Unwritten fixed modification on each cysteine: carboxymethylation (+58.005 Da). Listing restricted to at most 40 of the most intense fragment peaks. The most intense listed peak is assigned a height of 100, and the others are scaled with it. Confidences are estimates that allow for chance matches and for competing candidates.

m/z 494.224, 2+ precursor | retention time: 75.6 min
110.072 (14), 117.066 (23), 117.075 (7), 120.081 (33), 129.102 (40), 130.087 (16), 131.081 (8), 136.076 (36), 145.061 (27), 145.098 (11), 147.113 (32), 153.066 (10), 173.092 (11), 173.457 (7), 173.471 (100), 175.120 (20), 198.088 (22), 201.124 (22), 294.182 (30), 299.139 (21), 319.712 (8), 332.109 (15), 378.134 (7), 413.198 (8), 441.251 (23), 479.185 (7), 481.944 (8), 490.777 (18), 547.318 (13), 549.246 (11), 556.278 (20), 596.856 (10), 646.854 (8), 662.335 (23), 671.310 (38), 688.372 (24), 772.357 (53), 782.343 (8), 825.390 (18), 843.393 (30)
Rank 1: GSATDDFFK, 0.99
Modified residues: none | Share of listed intensity explained: 55% | Cleavages seen: 7 of 8 | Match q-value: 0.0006 | Source protein: Epidermal growth factor receptor substrate 15-like 1 (EPS15L1, Q9UBC2) | Position in protein: 671-679 | Taxon: Homo sapiens | Measured neutral mass: 986.433 Da
Ions assigned: 147.113 [y1 +K], 294.182 [y2 +F], 441.251 [y3 +F], 556.278 [y4 +D], 671.310 [y5 +D], 772.357 [y6 +T], 843.393 [y7 +A], 145.061 [b2 +GS], 129.102 [y1-H2O], 130.087 [y1-NH3], 413.198 [y7-H2O++], 198.088 [b3-H2O], 299.139 [b4-H2O], 117.066 [a2], 145.098 [AT-CO internal], 173.092 [AT internal], 332.109 [TDD internal], 378.134 [DDF internal], 120.081 [imm. F]

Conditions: Species of origin: Homo sapiens. The sample: material: immortalized podocytes, streptavidin pulldown; treatment: BioID bait Rac1; genotype: wild type. The digest was prepared with trypsin. The mass spectrometer was Orbitrap Fusion.